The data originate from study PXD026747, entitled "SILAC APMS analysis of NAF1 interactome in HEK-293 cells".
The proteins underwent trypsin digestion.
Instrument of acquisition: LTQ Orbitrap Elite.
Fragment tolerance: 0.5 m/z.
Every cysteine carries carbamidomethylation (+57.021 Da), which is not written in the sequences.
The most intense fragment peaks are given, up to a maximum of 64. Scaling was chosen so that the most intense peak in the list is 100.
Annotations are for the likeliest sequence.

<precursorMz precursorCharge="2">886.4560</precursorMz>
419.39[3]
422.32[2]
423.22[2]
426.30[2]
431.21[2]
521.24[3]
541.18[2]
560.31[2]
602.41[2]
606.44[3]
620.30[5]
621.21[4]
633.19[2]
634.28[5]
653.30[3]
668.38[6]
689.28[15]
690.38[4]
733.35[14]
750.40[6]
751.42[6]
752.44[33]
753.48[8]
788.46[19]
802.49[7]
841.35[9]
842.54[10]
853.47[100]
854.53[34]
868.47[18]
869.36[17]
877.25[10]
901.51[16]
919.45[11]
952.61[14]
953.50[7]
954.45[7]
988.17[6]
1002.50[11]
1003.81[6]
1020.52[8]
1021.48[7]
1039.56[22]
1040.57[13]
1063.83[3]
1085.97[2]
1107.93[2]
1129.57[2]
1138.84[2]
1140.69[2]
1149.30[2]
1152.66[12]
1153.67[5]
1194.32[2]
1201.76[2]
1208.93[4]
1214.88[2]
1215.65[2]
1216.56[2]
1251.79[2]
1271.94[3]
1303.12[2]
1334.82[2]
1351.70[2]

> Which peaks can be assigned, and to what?
426.30 = y4 | 752.44 = y7 +PND | 853.47 = y8 +T | 952.61 = y9 +V | 1039.56 = y10 +S | 1152.66 = y11 +L | 1251.79 = y12 +V | 521.24 = b4 | 620.30 = b5 +V | 733.35 = b6 +L | 919.45 = b8 +SV | 1020.52 = b9 +T | 602.41 = b5-18 | 802.49 = b7-18 | 901.51 = b8-18 | 1002.50 = b9-18 | 877.25 = precursor-18^2 | 753.48 = y7 isotope | 854.53 = y8 isotope | 953.50 = y9 isotope | 1040.57 = y10 isotope | 1153.67 = y11 isotope

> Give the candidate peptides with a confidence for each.
1. VYEEVLSVTPNDGFAK[+4.0251] (0.99)